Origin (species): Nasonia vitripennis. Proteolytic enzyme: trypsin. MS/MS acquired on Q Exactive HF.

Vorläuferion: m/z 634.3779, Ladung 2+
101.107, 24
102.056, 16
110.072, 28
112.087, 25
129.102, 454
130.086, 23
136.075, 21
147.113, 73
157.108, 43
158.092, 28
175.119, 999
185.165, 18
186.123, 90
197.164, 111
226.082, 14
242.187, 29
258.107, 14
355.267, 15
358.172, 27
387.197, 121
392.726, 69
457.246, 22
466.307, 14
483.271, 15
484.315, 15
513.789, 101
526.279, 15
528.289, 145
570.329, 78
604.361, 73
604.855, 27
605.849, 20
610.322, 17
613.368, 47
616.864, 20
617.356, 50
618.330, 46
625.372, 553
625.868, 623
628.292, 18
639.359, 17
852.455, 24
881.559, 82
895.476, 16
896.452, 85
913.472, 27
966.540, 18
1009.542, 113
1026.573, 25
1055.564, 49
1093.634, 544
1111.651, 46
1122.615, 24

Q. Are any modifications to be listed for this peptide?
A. None to report.

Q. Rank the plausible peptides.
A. {"KIIEQIRPDR": 0.99}

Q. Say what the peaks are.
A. 101.107: a1, 102.056: immonium E, 112.087: immonium R-NH3, 157.108: y1-H2O, 158.092: y1-NH3, 175.119: y1, 242.187: b2, 258.107: internal EQ, 355.267: b3, 387.197: y3, 392.726: y6 2+, 457.246: y7 2+, 466.307: b4-H2O, 484.315: b4, 513.789: y8 2+, 526.279: y4-NH3, 570.329: y9 2+, 625.372: p-H2O 2+, 625.868: p-NH3 2+, 639.359: y5-NH3, 881.559: b7, 895.476: y7-H2O, 896.452: y7-NH3, 913.472: y7, 1009.542: y8-NH3, 1026.573: y8, 1093.634: b9, 1122.615: y9-NH3

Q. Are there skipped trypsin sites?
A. 1 altogether: after K1.

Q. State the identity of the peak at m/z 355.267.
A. Ion: b3. m/z: 355.267. Corresponds to the first 3 residues (KII), charge 1+.